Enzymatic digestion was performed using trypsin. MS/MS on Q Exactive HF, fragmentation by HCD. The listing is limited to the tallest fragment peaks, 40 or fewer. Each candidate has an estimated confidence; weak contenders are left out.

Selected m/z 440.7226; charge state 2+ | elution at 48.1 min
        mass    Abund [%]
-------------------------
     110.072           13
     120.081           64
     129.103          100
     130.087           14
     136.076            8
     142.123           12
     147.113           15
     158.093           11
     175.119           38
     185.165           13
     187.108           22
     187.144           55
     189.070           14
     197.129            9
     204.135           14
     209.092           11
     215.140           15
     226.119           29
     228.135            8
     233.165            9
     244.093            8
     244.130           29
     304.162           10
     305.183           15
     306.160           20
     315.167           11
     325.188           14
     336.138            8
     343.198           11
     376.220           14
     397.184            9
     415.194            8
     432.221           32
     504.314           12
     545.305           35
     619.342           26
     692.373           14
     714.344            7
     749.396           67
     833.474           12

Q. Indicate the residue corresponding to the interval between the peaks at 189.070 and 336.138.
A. The residue mass of phenylalanine (F) is 147.068, which matches the gap of 147.068.

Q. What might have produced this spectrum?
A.
1. MGFIQER, probability 99%

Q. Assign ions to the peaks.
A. 749.40 (y6); 120.08 (immonium F); 175.12 (y1); 545.31 (y4); 432.22 (y3); 189.07 (b2); 692.37 (y5); 158.09 (y1-NH3); 304.16 (y2); 415.19 (y3-NH3); 336.14 (b3)

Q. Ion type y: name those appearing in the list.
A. y1, y2, y3, y4, y5 and y6.

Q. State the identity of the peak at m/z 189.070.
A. At m/z 189.070 the ion is b2, which denotes the first 2 residues (MG), charge 1+.